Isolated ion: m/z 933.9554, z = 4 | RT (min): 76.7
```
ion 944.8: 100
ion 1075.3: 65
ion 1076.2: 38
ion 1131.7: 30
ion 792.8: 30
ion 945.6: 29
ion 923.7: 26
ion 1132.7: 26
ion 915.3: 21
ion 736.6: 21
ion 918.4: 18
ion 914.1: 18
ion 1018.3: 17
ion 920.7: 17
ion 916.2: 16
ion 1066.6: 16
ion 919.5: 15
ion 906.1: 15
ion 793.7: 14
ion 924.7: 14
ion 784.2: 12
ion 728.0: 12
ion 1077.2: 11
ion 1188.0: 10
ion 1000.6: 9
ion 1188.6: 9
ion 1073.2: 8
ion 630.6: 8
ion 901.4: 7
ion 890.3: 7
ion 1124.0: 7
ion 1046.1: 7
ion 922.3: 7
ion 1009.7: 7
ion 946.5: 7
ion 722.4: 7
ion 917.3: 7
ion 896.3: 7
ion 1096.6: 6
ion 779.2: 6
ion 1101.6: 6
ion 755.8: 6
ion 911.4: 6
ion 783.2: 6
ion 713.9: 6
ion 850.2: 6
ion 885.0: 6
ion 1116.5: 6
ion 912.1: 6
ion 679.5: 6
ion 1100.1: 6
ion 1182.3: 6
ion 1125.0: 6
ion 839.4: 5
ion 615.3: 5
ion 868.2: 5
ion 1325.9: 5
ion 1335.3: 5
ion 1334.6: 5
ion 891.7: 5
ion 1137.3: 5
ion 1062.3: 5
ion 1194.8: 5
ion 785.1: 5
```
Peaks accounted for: 736.6 = b12^2; 923.7 = b15^2; 944.8 = y16^2; 1000.6 = b25^3; 1018.3 = y17^2; 1066.6 = b9; 1075.3 = y18^2; 1131.7 = y19^2
Possible identities:
1. FNKDQQSAFYEILNM(+15.99)PNLNEEQRN(+0.98)GFIQSLK - 50%
2. FNKDQQSAFYEILNM(+15.99)PNLNEEQRNGFIQ(+0.98)SLK - 20%
3. FNKDQQSAFYEILNM(+15.99)PNLN(+0.98)EEQRNGFIQSLK - 5%
4. FNKDQQSAFYEILNM(+15.99)PN(+0.98)LNEEQRNGFIQSLK - 5%
5. something else - 20%
The fragments leave the site open.
Neutral mass: 3731.792 Da

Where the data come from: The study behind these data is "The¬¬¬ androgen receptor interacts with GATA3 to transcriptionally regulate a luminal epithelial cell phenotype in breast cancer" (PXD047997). Taxonomy: Homo sapiens. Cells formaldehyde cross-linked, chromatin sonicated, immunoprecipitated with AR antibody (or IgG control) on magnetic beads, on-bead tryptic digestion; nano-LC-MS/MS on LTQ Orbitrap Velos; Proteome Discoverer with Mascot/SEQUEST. The sample: material: breast cancer cell line chromatin; extract: chromatin immunoprecipitation (RIME). Proteins were proteolysed with trypsin. Setup: LTQ Orbitrap Velos, CID. Fragments were measured at unit resolution, so match them within 0.5 m/z.